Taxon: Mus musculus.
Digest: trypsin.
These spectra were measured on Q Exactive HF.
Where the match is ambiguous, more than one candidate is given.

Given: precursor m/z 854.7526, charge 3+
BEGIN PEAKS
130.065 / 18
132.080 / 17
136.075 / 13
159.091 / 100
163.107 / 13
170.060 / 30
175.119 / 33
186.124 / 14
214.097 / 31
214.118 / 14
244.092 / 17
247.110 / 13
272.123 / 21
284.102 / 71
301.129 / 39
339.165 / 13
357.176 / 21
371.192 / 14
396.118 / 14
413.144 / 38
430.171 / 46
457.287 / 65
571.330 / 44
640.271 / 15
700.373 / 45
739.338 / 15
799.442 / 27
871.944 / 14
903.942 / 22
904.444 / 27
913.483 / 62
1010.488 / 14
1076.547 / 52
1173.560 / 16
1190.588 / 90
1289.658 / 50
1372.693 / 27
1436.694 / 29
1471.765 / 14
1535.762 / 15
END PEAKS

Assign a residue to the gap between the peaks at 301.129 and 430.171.
Gap of 129.042 observed, consistent with residue mass 129.043 for glutamate (E).

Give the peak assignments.
136.075  imm. Y
159.091  imm. W
175.119  y1
186.124  internal GK
214.118  internal NV
244.092  internal NE
247.110  internal VM(ox)
272.123  internal VGD
284.102  b2-NH3
301.129  b2
339.165  internal NEL-H2O
357.176  internal NEL
371.192  internal VGDV
413.144  b3-NH3
430.171  b3
457.287  y4
571.330  y5
640.271  b5-NH3
700.373  y6
739.338  b6-NH3
799.442  y7
871.944  y16-CH4SO²⁺
903.942  y16²⁺
904.444  y16²⁺ iso1
913.483  y8
1010.488  y18²⁺
1076.547  y9
1173.560  y10-NH3
1190.588  y10
1289.658  y11
1372.693  y12-CH4SO
1436.694  y12
1471.765  y13-CH4SO
1535.762  y13

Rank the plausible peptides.
1. WNELNVGDVVM(ox)VNYNVENPGKR: 0.99

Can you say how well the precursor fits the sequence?
Using the theoretical m/z of 854.7517, one obtains an error of +1.1 ppm.